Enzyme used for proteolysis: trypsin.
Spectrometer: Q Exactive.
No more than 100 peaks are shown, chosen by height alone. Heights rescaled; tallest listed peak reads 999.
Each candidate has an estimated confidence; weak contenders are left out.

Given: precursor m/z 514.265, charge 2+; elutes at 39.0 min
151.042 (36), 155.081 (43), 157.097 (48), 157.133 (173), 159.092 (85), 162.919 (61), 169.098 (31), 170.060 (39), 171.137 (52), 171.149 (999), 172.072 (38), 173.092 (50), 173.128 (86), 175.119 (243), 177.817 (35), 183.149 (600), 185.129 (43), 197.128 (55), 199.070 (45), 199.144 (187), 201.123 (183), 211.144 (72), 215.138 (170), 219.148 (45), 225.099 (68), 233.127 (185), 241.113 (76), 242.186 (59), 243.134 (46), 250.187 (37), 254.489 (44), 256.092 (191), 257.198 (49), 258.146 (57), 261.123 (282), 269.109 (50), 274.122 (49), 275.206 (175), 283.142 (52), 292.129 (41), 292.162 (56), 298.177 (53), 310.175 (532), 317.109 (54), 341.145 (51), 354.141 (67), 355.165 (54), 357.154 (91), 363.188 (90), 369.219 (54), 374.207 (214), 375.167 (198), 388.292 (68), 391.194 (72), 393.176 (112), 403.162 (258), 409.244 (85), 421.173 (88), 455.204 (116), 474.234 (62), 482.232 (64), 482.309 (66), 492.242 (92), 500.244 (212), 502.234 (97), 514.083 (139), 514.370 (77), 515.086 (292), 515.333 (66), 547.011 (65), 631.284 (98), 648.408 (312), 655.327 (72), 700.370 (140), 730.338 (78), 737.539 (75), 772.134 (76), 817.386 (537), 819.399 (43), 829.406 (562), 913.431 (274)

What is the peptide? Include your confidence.
#1 PLSVMHSEK [98%]

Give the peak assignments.
363.188 y3
500.244 y4
631.284 y5
817.386 y7
211.144 b2
298.177 b3
258.146 y2-H2O
482.232 y4-H2O
913.431 y8-NH3
183.149 a2
354.141 int. HSE
455.204 int. SVMH